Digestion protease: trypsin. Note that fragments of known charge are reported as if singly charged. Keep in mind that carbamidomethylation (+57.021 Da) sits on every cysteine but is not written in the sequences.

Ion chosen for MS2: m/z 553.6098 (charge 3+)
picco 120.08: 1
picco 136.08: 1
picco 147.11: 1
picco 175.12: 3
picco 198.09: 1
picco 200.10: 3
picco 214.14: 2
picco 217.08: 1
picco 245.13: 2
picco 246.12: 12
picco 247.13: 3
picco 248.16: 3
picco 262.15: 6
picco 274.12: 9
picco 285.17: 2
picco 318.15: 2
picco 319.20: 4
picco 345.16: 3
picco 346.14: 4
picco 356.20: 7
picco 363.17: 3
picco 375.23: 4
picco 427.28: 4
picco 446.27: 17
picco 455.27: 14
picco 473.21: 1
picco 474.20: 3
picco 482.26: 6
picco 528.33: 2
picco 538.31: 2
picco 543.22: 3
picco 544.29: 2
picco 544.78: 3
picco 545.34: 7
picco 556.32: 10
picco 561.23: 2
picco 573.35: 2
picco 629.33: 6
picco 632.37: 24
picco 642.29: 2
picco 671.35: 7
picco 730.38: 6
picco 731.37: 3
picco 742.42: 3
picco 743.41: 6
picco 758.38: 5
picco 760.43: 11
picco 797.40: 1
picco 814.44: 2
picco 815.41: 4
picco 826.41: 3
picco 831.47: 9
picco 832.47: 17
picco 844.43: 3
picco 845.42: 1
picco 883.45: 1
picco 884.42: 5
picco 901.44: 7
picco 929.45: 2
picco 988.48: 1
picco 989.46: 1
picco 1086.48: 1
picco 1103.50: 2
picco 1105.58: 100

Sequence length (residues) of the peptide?
It contains 15 residues.

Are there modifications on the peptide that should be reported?
Yes, deamidation on N6.

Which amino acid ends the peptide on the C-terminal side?
Lysine (K).

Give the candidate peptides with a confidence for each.
RQAVTN(deam)SGNTFYATK
Match confidence: secure
Alternative assignments: none in contention

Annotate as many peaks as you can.
120.08 (immonium F) | 136.08 (immonium Y) | 147.11 (y(1)) | 248.16 (y(2)) | 285.17 (b(2)) | 319.20 (y(3)) | 345.16 (internal NTF-18) | 356.20 (b(3)) | 363.17 (internal NTF) | 427.28 (a(4)) | 455.27 (b(4)) | 482.26 (y(4)) | 528.33 (a(5)) | 538.31 (b(5)-18) | 556.32 (b(5)) | 629.33 (y(5)) | 671.35 (b(6)) | 730.38 (y(6)) | 758.38 (b(7)) | 826.41 (y(7)-18) | 844.43 (y(7)) | 884.42 (y(8)-17) | 901.44 (y(8)) | 929.45 (b(9)) | 988.48 (y(9)) | 1086.48 (y(10)-17) | 1103.50 (y(10))

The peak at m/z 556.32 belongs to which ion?
That's b(5) at m/z 556.32, in other words the first 5 residues (RQAVT), charge 1+.

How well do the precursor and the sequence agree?
The error is +0.9 ppm relative to the theoretical m/z of 553.6093.

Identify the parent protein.
Heat shock 70 kDa protein cognate 5 (LOC118278928, A0A5Q0TYX6, Spodoptera frugiperda), residues 113 to 127 (shared; other genes: 4).

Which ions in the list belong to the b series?
b2, b3, b4, b5, b6, b7 and b9.